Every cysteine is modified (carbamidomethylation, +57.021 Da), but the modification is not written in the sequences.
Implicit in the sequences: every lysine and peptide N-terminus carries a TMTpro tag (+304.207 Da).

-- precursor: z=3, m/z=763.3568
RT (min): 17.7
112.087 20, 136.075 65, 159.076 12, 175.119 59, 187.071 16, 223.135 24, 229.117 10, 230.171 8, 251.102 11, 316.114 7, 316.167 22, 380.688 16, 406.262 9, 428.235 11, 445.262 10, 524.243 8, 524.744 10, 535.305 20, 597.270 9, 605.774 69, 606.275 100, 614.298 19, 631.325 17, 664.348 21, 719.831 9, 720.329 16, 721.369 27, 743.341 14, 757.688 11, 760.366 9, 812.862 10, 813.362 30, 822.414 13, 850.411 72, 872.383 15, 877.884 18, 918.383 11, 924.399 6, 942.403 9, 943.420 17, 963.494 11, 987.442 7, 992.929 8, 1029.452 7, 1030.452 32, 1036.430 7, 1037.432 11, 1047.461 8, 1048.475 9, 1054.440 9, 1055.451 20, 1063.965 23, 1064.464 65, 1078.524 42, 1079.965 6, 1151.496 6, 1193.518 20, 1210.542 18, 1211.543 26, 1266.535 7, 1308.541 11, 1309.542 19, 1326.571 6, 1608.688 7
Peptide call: TEEGEIDYSAEEGENRR
P(correct): 0.99
Modifications: only the fixed ones
Monoisotopic mass: 2287.0525 Da
Share of listed intensity explained: 74%
Bonds covered: 12 of 16
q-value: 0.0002
Observed mass: 2287.049 Da
Order not fixed by the main ion series: S9-E11, G13-E14, N15-R16
Fragment ions: 175.119 (y1), 445.262 (y3), 223.135 (y3^2), 631.325 (y5), 316.167 (y5^2), 760.366 (y6), 380.688 (y6^2), 524.243 (y9^2), 1210.542 (y10), 605.774 (y10^2), 719.831 (y12^2), 812.862 (y14^2), 406.262 (b1), 535.305 (b2), 664.348 (b3), 721.369 (b4), 850.411 (b5), 963.494 (b6), 1078.524 (b7), 428.235 (y3-NH3), 614.298 (y5-NH3), 743.341 (y6-NH3), 872.383 (y7-NH3), 943.420 (y8-NH3), 1030.452 (y9-NH3), 1193.518 (y10-NH3), 1308.541 (y11-NH3), 1048.475 (b16-H2O^2), 822.414 (a5), 757.688 (prec-NH3^3), 159.076 (int. SA), 187.071 (int. EG), 229.117 (int. ID), 251.102 (int. YS), 316.114 (int. EEG), 112.087 (imm R-NH3), 136.075 (imm Y), 524.744 (y9^2+i), 606.275 (y10^2+i), 1211.543 (y10+i)

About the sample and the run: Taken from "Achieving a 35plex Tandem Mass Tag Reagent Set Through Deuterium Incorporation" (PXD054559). Derived from Homo sapiens. Digested with trypsin. The data were collected using HCD fragmentation.